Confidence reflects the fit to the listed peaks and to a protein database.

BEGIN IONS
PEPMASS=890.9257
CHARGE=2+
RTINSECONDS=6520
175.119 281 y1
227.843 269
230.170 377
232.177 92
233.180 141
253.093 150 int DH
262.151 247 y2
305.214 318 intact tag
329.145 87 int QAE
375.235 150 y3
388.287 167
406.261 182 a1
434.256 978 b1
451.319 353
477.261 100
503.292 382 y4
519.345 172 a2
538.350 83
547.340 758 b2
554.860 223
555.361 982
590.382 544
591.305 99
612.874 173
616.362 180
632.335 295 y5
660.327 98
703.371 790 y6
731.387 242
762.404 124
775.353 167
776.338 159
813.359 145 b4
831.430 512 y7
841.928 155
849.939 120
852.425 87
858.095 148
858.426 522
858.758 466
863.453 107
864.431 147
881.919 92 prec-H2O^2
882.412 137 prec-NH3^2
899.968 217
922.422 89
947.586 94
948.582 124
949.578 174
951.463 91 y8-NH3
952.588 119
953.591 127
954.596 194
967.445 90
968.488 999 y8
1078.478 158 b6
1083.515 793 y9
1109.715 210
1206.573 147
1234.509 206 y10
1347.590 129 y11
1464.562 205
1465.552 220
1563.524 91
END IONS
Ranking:
1. [TMTpro]-EIC[Trioxidation]DHQAEQLSR, 0.90
Mods: a TMTpro tag on the N-terminus and trioxidation on C3
Chemical formula: C65[13C]7H118N20[15N]2O28S
Calculated mass: 1779.8382 Da
Share of listed intensity explained: 49%
Bonds covered: 11 of 11
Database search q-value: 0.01
Source protein: Cytospin-B (SPECC1, Q5M775)
Species: Homo sapiens
Neutral mass: 1779.837 Da
Stretches of unproven order: none

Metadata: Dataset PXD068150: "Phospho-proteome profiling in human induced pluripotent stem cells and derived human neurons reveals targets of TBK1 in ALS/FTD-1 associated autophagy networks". Organism: Homo sapiens. The study identifies TBK1 phosphorylation targets linked to ALS/FTD by comparing isogenic induced pluripotent stem cell lines with different TBK1 genotypes, both as proliferating stem cells and as induced excitatory neurons. Samples were multiplexed with TMTpro 18-plex labels and analysed by phosphoproteomics normalised to protein abundance. Sample details: method: TMTpro 18-plex, Orbitrap HCD MS2. Digestion of the proteins employed trypsin. Note that fragmentation was by HCD.